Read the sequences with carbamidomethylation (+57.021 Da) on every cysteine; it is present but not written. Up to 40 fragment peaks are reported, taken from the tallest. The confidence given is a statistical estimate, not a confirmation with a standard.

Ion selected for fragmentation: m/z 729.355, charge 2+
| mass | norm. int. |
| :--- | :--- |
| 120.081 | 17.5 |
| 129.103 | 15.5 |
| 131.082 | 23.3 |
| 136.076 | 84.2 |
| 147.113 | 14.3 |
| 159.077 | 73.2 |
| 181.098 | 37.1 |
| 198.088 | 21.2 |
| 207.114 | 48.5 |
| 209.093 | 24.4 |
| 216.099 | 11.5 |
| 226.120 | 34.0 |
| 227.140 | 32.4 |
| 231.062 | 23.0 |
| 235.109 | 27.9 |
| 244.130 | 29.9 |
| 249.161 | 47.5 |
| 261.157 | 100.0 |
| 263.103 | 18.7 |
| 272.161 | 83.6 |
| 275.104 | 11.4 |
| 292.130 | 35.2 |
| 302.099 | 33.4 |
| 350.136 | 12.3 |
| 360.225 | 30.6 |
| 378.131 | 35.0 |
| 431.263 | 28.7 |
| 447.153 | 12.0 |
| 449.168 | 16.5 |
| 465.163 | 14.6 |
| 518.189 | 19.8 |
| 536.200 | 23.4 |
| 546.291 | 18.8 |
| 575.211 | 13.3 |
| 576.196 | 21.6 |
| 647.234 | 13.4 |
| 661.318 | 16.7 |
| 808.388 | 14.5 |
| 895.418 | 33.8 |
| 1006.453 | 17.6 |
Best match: SALYQSFDDAVNK (0.99)
PTMs: none | Formula: C64H96N16O23 | Calculated monoisotopic mass: 1456.6834 Da | Explained intensity: 76% | Cleavages seen: 10 of 12 | Protein match: Dolichyl-diphosphooligosaccharide--protein glycosyltransferase subunit 1 (MGAL_10B066712, A0A8B6DCU4)
Peak labels: 147.113 y1 +K; 261.157 y2 +N; 360.225 y3 +V; 431.263 y4 +A; 546.291 y5 +D; 661.318 y6 +D; 808.388 y7 +F; 895.418 y8 +S; 159.077 b2 +SA; 272.161 b3 +L; 129.103 y1-H2O; 244.130 y2-NH3; 1006.453 y9-NH3; 131.082 a2; 198.088 QS-H2O internal; 207.114 SF-CO internal; 216.099 QS internal; 231.062 DD internal; 235.109 SF internal; 263.103 FD internal; 292.130 YQ internal; 302.099 DDA internal; 350.136 SFD internal; 378.131 FDD internal; 449.168 FDDA internal; 465.163 SFDD internal; 120.081 Imm-F; 136.076 Imm-Y

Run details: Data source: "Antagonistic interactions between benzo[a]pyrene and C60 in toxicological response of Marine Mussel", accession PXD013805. Sample source (organism): Mytilus galloprovincialis. The sample: material: digestive gland. Proteins were subjected to digestion with trypsin. Instrument = LTQ Orbitrap Velos.